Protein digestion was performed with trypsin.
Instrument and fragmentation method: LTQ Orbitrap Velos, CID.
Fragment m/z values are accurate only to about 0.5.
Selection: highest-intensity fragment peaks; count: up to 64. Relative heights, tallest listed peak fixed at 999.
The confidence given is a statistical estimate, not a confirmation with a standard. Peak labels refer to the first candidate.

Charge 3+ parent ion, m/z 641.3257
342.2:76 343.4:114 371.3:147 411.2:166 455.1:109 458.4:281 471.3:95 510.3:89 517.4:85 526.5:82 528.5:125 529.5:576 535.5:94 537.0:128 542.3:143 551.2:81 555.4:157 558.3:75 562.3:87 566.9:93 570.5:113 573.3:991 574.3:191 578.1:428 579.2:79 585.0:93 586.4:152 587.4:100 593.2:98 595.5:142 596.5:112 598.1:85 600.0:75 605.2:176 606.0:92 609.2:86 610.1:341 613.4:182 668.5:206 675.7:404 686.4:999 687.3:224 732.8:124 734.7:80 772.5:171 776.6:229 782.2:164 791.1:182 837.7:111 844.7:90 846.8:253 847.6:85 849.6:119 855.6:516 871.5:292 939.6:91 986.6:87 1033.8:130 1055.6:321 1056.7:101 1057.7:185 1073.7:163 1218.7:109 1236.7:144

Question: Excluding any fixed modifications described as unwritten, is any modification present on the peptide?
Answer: No modifications to list.

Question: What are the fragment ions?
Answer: y_3 371.3; y_4 458.4; y_5 573.3; y_6 686.4; y_7 849.6; y_9++ 526.5; y_13++ 734.7; y_14++ 791.1; y_15++ 855.6; b_3 342.2; b_5 586.4; b_7 772.5; b_8 871.5; b_9 986.6; b_11 1236.7; b_12++ 675.7; b_13++ 732.8; b_14++ 776.6; b_10-H2O 1055.6; b_10-H2O++ 528.5; b_11-H2O++ 610.1; a_5 558.3; y_5 isotope 574.3; y_6 isotope 687.3; b_10-H2O isotope 1056.7

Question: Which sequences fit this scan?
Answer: VLELMDAVDSYIDSPVR
P(correct): 99%
Other candidates: none

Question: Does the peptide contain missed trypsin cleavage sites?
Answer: No missed cleavages.

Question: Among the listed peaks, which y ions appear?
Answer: y3, y4, y5, y6, y7, y9, y13, y14 and y15.